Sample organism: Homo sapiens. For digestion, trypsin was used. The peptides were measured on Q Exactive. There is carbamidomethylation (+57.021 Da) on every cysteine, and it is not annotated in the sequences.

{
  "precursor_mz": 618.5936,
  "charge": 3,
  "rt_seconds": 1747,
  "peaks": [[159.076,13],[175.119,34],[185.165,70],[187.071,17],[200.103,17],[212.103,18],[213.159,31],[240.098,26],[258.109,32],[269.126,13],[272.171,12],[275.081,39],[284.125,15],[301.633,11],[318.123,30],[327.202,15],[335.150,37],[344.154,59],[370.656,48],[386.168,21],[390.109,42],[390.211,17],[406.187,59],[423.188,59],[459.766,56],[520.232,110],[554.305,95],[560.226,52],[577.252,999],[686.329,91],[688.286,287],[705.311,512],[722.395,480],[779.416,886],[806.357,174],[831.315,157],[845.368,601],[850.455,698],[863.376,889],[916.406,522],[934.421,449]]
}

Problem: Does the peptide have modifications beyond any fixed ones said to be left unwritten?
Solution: Nope.

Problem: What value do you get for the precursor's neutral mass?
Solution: The value is 1852.759 Da, the product of (m/z − 1.00728) and 3.

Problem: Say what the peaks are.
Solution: y1 +R 175.12; y2 +C 335.15; y3 +A 406.19; y4 +N 520.23; y5 +G 577.25; y6 +Q 705.31; y7 +T 806.36; y8 +G 863.38; y9 +A 934.42; b2 +IV 213.16; b3 +N 327.20; y2-17 318.12; y5-17 560.23; y6-17 688.29; y8-18 845.37; y8-18^2+ 423.19; y9-18 916.41; b7-18 831.32; a2 185.17; internal-SA 159.08; internal-AAG 200.10; internal-NC 275.08; internal-GTQG 344.15; internal-NCD 390.11

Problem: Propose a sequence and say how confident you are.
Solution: IVNCDCSAAGTQGNACR (prob. 0.99)